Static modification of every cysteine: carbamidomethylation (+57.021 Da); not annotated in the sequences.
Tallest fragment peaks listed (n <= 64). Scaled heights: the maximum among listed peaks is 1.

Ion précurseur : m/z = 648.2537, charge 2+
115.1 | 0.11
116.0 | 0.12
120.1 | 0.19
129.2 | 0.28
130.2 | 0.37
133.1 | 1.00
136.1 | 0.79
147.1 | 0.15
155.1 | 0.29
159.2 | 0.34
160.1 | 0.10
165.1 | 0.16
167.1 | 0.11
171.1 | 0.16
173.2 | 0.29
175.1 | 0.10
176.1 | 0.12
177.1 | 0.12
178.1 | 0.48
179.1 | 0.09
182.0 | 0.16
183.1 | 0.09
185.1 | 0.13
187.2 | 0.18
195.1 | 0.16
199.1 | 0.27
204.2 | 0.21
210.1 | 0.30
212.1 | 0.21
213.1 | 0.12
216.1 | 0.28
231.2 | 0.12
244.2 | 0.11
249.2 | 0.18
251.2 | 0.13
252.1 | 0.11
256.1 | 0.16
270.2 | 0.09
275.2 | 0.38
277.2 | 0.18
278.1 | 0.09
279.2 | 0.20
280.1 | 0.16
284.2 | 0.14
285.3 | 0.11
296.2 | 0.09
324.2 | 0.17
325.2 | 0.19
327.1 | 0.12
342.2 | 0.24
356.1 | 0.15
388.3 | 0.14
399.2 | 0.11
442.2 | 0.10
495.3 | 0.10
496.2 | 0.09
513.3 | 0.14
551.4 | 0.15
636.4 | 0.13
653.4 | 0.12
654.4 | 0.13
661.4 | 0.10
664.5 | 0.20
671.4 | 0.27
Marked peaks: 136.1 = immonium Y; 159.2 = immonium W; 182.0 = y1; 195.1 = b2-NH3; 212.1 = b2; 324.2 = y2-H2O; 327.1 = b3; 342.2 = y2; 495.3 = b5-H2O; 513.3 = b5; 653.4 = b7-H2O; 654.4 = b7-NH3; 671.4 = b7
Ranked matches:
1) NPDGETGPWCY | 99%
Modifications: only the fixed ones | Formula: C56H74N14O20S | Monoisotopic mass: 1294.4925 Da | Matched intensity: 24% | Bonds covered: 6 of 10 | Termini: one end was not made by the enzyme | Order not fixed by the main ion series: N1-P2, G4-E5, T6-G7, P8-W9

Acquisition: The protein sample was treated with trypsin for digestion. MS2 fragmentation method: HCD. Fragments were measured at unit resolution, so match them within 0.5 m/z.